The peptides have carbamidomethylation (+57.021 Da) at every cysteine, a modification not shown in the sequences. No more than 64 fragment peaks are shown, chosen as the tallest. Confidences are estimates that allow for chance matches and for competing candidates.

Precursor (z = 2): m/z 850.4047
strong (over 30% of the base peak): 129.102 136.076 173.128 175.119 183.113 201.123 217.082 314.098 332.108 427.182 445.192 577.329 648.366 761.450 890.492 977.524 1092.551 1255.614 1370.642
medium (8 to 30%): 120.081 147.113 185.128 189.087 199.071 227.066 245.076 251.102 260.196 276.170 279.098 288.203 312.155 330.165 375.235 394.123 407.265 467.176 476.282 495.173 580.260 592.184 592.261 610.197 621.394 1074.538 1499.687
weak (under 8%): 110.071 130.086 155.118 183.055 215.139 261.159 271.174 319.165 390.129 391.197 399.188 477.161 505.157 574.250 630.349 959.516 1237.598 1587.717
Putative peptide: LSEDYDSEIATTSLR, probability 99%
Mods: none; Chemical formula: C71H114N18O30; Calculated monoisotopic mass: 1698.7948 Da; Error: +0.0 ppm; Bonds covered: 13 of 14; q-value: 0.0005; Residues whose order the peaks leave open: L1-S2
Explained peaks: 648.366 y6; 977.524 y9; 1092.551 y10; 332.108 internal SED; 761.450 y7; 445.192 b4; 1255.614 y11; 136.076 imm(Y); 577.329 y5; 201.123 b2; 1370.642 y12; 175.119 y1; 890.492 y8; 173.128 a2; 217.082 internal SE; 427.182 b4-H2O; 314.098 internal SED-H2O; 183.113 b2-H2O; 312.155 b3-H2O; 476.282 y4; 279.098 internal DY; 251.102 internal DY-CO; 199.071 internal SE-H2O; 375.235 y3; 245.076 internal ED; 1499.687 y13; 189.087 internal TS; 1074.538 y10-H2O; 394.123 internal DYD; 330.165 b3; 227.066 internal ED-H2O; 185.128 internal IA; 495.173 internal SEDY; 288.203 y2; 959.516 y9-H2O; 630.349 y6-H2O; 1237.598 y11-H2O; 271.174 y2-NH3

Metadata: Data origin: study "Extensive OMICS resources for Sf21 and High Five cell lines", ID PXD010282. The study covers Spodoptera frugiperda and Trichoplusia ni. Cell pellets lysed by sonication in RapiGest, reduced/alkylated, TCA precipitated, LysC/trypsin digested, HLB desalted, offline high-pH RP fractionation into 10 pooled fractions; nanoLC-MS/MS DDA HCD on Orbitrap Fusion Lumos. Sample details: strain: Sf21; material: cells; extract: tryptic peptides, high pH reversed-phase prefractionated; method: MaxQuant Andromeda peak list, HCD FTMS. Proteins were subjected to digestion with trypsin. These are deconvoluted peaks, so an ion of higher charge, the precursor included, can appear at its 1+ m/z.